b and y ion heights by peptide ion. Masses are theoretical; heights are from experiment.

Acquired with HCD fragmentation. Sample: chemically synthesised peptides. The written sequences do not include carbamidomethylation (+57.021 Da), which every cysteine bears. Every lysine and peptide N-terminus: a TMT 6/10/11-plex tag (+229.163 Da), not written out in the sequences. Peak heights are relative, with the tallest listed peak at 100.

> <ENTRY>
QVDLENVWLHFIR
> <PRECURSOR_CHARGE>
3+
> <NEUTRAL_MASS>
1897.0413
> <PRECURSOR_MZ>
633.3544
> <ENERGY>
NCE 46
572.330 = 100 (y4)
685.414 = 34 (y5)
358.229 = 29 (b1)
814.451 = 23 (b5)
175.119 = 18 (y1)
928.494 = 18 (b6)
457.297 = 14 (b2)
435.271 = 13 (y3)
871.494 = 10 (y6)
286.669 = 6 (y4 2+)
288.203 = 6 (y2)
120.081 = 3 (immonium F)
1027.562 = 2 (b7)
1084.605 = 2 (y8)
970.562 = 1 (y7)

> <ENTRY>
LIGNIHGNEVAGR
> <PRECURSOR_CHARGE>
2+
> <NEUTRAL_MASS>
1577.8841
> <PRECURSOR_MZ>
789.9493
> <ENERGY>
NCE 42
343.254 = 100 (b1)
627.403 = 83 (b4)
740.487 = 43 (b5)
402.246 = 33 (y4)
1236.644 = 32 (y12)
1123.560 = 31 (y11)
175.119 = 30 (y1)
702.353 = 30 (y7)
589.330 = 28 (b9 2+)
839.412 = 26 (y8)
456.338 = 24 (b2)
513.360 = 19 (b3)
439.276 = 18 (b6 2+)
467.787 = 17 (b7 2+)
524.809 = 16 (b8 2+)
303.178 = 13 (y3)
531.289 = 8 (y5)
952.496 = 8 (y9)
1066.539 = 8 (y10)
232.140 = 7 (y2)
645.331 = 7 (y6)
877.546 = 7 (b6)
420.210 = 6 (y8 2+)
1404.780 = 4 (b12)

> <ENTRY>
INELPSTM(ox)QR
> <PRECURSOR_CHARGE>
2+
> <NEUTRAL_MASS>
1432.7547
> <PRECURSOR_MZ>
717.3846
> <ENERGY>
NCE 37
586.340 = 100 (b3)
699.424 = 98 (b4)
175.119 = 47 (y1)
343.254 = 44 (b1)
457.297 = 24 (b2)
303.178 = 15 (y2)
883.509 = 12 (b6)
735.345 = 10 (y6)
984.556 = 10 (b7)
796.477 = 5 (b5)
1091.515 = 5 (y9)
848.429 = 4 (y7)
450.213 = 2 (y3)
638.293 = 1 (y5)
977.472 = 1 (y8)
1259.650 = 1 (b9)

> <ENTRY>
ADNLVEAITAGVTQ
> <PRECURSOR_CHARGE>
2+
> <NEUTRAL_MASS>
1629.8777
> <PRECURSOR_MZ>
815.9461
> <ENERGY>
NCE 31
248.124 = 100 (y2)
942.509 = 73 (b7)
871.472 = 43 (b6)
147.076 = 41 (y1)
1055.593 = 40 (b8)
643.361 = 34 (b4)
742.430 = 34 (b5)
301.207 = 33 (b1)
1284.700 = 21 (b11)
416.234 = 12 (b2)
1156.641 = 11 (b9)
1227.678 = 8 (b10)
1383.768 = 8 (b12)
576.299 = 7 (y6)
404.214 = 5 (y4)
530.277 = 5 (b3)
475.251 = 4 (y5)
347.193 = 3 (y3)

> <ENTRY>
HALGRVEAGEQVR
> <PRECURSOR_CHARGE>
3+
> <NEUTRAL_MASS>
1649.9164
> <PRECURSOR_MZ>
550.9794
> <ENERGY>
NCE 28
550.794 = 100 (y10 2+)
689.375 = 46 (b11 2+)
625.346 = 35 (b10 2+)
175.119 = 32 (y1)
659.347 = 29 (y6)
642.855 = 24 (y12 2+)
788.390 = 21 (y7)
382.740 = 19 (b5 2+)
887.458 = 19 (y8)
738.910 = 18 (b12 2+)
588.310 = 17 (y5)
496.796 = 14 (b7 2+)
402.246 = 12 (y3)
438.266 = 11 (b2)
367.229 = 10 (b1)
607.336 = 8 (y11 2+)
560.825 = 6 (b9 2+)
531.289 = 4 (y4)
532.314 = 4 (b8 2+)
274.187 = 3 (y2)
608.372 = 3 (b4)
304.690 = 2 (b4 2+)
1249.685 = 2 (b10)
432.274 = 1 (b6 2+)
522.283 = 1 (y9 2+)

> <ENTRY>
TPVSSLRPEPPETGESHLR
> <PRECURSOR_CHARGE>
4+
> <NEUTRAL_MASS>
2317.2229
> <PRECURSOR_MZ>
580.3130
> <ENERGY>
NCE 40
598.845 = 100 (b9 2+)
175.119 = 28 (y1)
647.372 = 25 (b10 2+)
331.218 = 24 (b1)
698.358 = 23 (y6)
799.406 = 20 (y7)
512.294 = 18 (y4)
485.798 = 15 (b7 2+)
760.420 = 14 (b12 2+)
288.203 = 9 (y2)
425.262 = 8 (y3)
641.337 = 7 (y5)
928.448 = 7 (y8)
256.651 = 5 (y4 2+)
527.339 = 5 (b3)
701.403 = 5 (b5)
839.454 = 5 (b14 2+)
534.324 = 4 (b8 2+)
1025.501 = 4 (y9)
213.135 = 3 (y3 2+)
349.683 = 3 (y6 2+)
614.371 = 3 (b4)
896.453 = 3 (y16 2+)
400.206 = 2 (y7 2+)
695.898 = 2 (b11 2+)
814.487 = 2 (b6)

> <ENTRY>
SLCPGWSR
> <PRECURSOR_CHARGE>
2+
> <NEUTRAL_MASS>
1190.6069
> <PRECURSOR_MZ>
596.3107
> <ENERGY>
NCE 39
590.317 = 100 (b3)
175.119 = 69 (y1)
744.391 = 61 (b5)
317.202 = 45 (b1)
602.305 = 44 (y5)
430.286 = 38 (b2)
762.335 = 17 (y6)
875.419 = 16 (y7)
262.151 = 12 (y2)
930.471 = 10 (b6)
505.252 = 4 (y4)
448.230 = 3 (y3)
687.370 = 3 (b4)

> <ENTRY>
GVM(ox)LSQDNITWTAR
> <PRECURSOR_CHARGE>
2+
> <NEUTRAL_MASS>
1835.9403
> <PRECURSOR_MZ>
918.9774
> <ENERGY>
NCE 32
861.470 = 100 (b6)
386.260 = 54 (b2)
175.119 = 46 (y1)
287.192 = 31 (b1)
533.295 = 31 (b3)
976.497 = 31 (b7)
1191.575 = 31 (y10)
1304.672 = 23 (b10)
347.204 = 15 (y3)
634.331 = 15 (y5)
646.380 = 15 (b4)
1104.543 = 15 (y9)
246.156 = 8 (y2)
1090.540 = 8 (b8)

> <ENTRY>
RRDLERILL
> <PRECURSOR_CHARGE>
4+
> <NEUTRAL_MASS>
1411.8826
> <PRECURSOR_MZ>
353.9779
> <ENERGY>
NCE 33
219.805 = 100 (b3 3+)
352.547 = 76 (b6 3+)
756.498 = 23 (y6)
132.102 = 22 (y1)
390.242 = 18 (b7 3+)
643.414 = 16 (y5)
450.267 = 12 (b5 2+)
271.690 = 8 (b2 2+)
329.203 = 8 (b3 2+)
181.462 = 7 (b2 3+)
427.937 = 7 (b8 3+)
300.514 = 6 (b5 3+)
343.213 = 6 (y8 3+)
528.317 = 6 (b6 2+)
245.186 = 5 (y2)
514.371 = 4 (y4)
257.499 = 2 (b4 3+)
386.271 = 2 (b1)
436.266 = 2 (y7 2+)
584.859 = 2 (b7 2+)
193.639 = 1 (b1 2+)
871.525 = 1 (y7)

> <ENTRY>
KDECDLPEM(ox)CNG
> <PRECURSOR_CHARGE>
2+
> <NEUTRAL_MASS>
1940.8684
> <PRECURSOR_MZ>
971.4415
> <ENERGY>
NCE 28
723.244 = 100 (y6)
1219.639 = 73 (b6)
1106.555 = 64 (b5)
723.371 = 37 (b8 2+)
836.328 = 32 (y7)
796.889 = 31 (b9 2+)
933.925 = 30 (b11 2+)
610.323 = 28 (b6 2+)
702.455 = 27 (b2)
876.904 = 23 (b10 2+)
497.148 = 19 (y4)
350.113 = 17 (y3)
658.850 = 12 (b7 2+)
587.428 = 8 (b1)
1445.735 = 8 (b8)
831.498 = 4 (b3)
991.528 = 3 (b4)
190.082 = 2 (y2)
1240.428 = 2 (y10)
1592.770 = 2 (b9)
626.191 = 1 (y5)
1111.385 = 1 (y9)
1316.692 = 1 (b7)